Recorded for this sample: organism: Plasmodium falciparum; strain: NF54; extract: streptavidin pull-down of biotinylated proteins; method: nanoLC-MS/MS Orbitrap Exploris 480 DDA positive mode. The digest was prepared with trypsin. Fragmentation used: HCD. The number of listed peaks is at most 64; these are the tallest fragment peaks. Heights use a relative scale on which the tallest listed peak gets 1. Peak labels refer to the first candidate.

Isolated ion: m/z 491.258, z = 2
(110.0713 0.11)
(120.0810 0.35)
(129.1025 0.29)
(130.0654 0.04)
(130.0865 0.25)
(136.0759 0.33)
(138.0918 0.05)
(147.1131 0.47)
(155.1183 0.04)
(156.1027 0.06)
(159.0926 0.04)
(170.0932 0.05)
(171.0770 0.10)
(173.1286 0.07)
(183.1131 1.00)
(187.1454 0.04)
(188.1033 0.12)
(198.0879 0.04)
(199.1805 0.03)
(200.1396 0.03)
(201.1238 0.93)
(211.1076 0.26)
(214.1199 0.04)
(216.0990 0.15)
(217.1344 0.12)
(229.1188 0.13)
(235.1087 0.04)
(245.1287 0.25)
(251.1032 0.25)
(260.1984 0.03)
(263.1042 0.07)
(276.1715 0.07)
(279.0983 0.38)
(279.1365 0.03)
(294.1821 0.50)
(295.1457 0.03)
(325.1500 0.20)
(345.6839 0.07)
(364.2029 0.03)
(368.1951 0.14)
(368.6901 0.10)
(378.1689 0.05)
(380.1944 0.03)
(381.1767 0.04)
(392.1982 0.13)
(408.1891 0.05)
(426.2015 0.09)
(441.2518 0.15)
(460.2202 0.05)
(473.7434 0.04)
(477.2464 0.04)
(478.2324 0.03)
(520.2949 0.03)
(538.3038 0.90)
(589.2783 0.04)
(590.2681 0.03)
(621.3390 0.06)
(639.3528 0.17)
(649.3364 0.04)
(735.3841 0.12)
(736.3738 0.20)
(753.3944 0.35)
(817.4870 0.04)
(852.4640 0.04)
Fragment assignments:
* 147.1131 = y1 +K
* 294.1821 = y2 +F
* 441.2518 = y3 +F
* 538.3038 = y4 +P
* 639.3528 = y5 +T
* 753.3944 = y6 +N
* 852.4640 = y7 +V
* 229.1188 = b2 +EV
* 129.1025 = y1-H2O
* 130.0865 = y1-NH3
* 276.1715 = y2-H2O
* 520.2949 = y4-H2O
* 621.3390 = y5-H2O
* 735.3841 = y6-H2O
* 736.3738 = y6-NH3
* 368.1951 = y6-H2O^2
* 368.6901 = y6-NH3^2
* 211.1076 = b2-H2O
* 325.1500 = b3-H2O
* 426.2015 = b4-H2O
* 201.1238 = a2
* 188.1033 = internal NT-CO
* 198.0879 = internal NT-H2O
* 214.1199 = internal VN
* 216.0990 = internal NT
* 217.1344 = internal PF-CO
* 245.1287 = internal PF
* 295.1457 = internal FF
* 392.1982 = internal PFF
* 460.2202 = internal NTPF
* 120.0810 = immonium F
Candidate: EVNTPFFK (confident, 99%)
Formula: C47H68N10O13
Bonds covered: 7 of 7
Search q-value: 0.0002
Stretches of unproven order: none